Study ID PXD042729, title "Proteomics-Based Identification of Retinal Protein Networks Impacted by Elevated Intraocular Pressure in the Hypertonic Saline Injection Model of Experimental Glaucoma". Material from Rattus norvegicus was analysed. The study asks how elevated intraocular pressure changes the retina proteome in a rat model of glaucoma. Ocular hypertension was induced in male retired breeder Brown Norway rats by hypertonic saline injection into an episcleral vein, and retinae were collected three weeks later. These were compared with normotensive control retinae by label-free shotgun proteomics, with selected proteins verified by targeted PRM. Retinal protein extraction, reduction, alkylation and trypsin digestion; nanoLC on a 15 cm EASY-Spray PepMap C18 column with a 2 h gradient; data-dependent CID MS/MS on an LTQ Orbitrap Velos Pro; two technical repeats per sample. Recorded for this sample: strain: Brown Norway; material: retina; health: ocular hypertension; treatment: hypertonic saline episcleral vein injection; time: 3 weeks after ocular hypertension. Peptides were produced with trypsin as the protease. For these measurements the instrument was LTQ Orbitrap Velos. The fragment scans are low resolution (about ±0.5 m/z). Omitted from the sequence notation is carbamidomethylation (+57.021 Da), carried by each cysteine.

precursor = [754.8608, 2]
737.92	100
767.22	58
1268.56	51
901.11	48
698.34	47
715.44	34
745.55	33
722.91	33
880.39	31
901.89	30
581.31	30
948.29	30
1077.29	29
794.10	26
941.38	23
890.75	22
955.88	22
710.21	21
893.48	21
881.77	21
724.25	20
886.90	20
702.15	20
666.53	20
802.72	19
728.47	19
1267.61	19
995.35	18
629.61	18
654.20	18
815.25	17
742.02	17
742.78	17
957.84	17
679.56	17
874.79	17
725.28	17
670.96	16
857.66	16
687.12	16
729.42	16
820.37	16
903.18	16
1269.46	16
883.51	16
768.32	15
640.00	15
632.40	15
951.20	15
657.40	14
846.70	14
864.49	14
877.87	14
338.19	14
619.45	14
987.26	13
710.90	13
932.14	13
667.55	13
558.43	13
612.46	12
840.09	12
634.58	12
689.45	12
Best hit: LQGNTDLWNEYR
Confidence: near certain
Close rivals: none in contention
Modified residues: none | Elemental formula: C66H97N19O22 | Monoisotopic mass: 1507.7056 Da | Explained intensity: 20% | Backbone bonds with an ion: 7 of 11 | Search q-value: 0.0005 | From protein: RCG25289 (Epm2aip1, A6I3J2) | Protein's organism: Rattus norvegicus | Precursor neutral mass: 1507.707 Da | Residues whose order the peaks leave open: G3-T5, N9-E10, Y11-R12
Identified fragments:
- 767.22: y5
- 698.34: y11++
- 745.55: precursor-H2O++
- 880.39: y6
- 581.31: y4
- 724.25: b7-H2O
- 1267.61: y10
- 995.35: y7
- 768.32: y5 isotope
- 338.19: y2